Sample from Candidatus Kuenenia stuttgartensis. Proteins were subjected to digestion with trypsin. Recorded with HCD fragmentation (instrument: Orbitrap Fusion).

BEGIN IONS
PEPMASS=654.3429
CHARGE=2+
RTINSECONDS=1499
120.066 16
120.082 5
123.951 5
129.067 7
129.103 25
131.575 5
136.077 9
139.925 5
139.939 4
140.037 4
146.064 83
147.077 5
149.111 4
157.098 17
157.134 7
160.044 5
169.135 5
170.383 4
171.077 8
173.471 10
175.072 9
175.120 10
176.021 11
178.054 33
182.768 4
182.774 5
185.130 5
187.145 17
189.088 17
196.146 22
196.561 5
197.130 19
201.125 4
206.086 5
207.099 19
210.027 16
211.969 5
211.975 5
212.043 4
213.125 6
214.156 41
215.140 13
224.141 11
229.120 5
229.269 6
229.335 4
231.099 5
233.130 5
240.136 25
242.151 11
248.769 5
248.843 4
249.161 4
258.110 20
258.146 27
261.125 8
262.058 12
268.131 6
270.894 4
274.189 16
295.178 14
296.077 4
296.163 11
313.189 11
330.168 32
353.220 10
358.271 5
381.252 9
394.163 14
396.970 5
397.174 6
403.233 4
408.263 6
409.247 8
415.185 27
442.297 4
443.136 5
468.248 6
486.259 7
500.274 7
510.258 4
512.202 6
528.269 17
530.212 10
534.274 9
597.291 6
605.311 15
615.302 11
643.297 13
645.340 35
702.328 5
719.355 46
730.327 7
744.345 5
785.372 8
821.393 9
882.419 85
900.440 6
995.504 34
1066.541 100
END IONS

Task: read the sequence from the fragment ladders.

Precursor neutral mass is 1306.671 Da (m/z 654.3429, charge state 2+).

y ladder (C-terminus first), start = water + proton (19.018):
y1 175.120: +156.102 = R
y2 274.189: +99.069 = V
y3 403.233: +129.044 = E
y4 534.274: +131.041 = M
y5 605.311: +71.037 = A
y6 719.355: +114.044 = N
y7 882.419: +163.064 = Y
y8 995.504: +113.085 = L/I
y9 1066.541: +71.037 = A
Interval from the last y ion to the full peptide (MH+): 241.14 = perhaps L/I + Q (order unknown)

Take a proton (1.007) as the start and read the b series from the N-terminus:
b2 242.151: +241.144 = perhaps L/I + Q (order unknown)
b3 313.189: +71.038 = A

Putting the steps together: (241.144 Da)ALYNAMEVR. This is not a full sequence. Mass does not tell L from I, so L stands for either.

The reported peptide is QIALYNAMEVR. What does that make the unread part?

- QI: calculated 241.143, observed 241.144
The whole peptide comes to 1306.670 Da, against 1306.671 measured.

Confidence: almost certain
Peak labels:
| m/z | ion |
|---|---|
| 175.12 | y1 |
| 274.19 | y2 |
| 403.23 | y3 |
| 534.27 | y4 |
| 605.31 | y5 |
| 719.36 | y6 |
| 882.42 | y7 |
| 995.50 | y8 |
| 1066.54 | y9 |
| 242.15 | b2 |
| 313.19 | b3 |
| 702.33 | y6-NH3 |
| 224.14 | b2-H2O |
| 295.18 | b3-H2O |
| 296.16 | b3-NH3 |
| 408.26 | b4-H2O |
| 409.25 | b4-NH3 |
| 214.16 | a2 |
| 645.34 | prec-H2O^2+ |
| 136.08 | Y immonium |